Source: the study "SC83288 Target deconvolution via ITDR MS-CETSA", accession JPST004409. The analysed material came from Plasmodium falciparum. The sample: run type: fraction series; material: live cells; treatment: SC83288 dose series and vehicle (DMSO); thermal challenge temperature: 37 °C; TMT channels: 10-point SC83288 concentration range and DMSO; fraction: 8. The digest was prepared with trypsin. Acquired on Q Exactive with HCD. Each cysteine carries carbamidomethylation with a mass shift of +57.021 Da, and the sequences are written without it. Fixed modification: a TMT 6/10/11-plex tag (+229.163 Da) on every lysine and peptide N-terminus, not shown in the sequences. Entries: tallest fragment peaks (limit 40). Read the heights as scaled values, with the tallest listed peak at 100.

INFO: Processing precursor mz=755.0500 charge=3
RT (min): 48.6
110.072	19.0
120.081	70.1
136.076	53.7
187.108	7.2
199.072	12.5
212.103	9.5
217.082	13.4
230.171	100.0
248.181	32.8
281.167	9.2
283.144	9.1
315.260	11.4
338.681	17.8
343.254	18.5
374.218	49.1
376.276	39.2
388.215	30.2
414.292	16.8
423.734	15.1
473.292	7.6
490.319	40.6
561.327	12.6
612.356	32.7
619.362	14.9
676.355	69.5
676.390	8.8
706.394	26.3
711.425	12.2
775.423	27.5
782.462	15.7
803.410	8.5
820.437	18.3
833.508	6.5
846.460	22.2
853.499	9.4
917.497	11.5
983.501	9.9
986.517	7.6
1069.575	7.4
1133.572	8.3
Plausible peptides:
  IAM[Oxidation]DVAASEFYNSENK (0.99)
Chemical formula: C93[13C]8H157N21[15N]2O33S | Theoretical neutral mass: 2262.1244 Da | Error: +1.7 ppm | Backbone bonds with an ion: 14 of 15 | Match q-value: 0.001 | Protein: Enolase (ENO, Q27727) | Residues: 250-265 | Order not fixed by the main ion series: S8-E9
Peak identities: 230.171 [whole tag], 120.081 [immonium F], 676.355 [b4], 136.076 [immonium Y], 490.319 [y2], 376.276 [y1], 612.356 [b4-CH4SO], 775.423 [b5], 706.394 [y4], 846.460 [b6], 343.254 [b1], 820.437 [y5], 414.292 [b2], 782.462 [b6-CH4SO], 619.362 [y3], 217.082 [int(SE)], 561.327 [b3], 199.072 [int(SE-H2O)], 711.425 [b5-CH4SO], 917.497 [b7], 315.260 [a1], 983.501 [y6], 853.499 [b7-CH4SO], 803.410 [y5-NH3], 1133.572 [b9], 986.517 [b8-H2O], 473.292 [y2-NH3], 1069.575 [b9-CH4SO]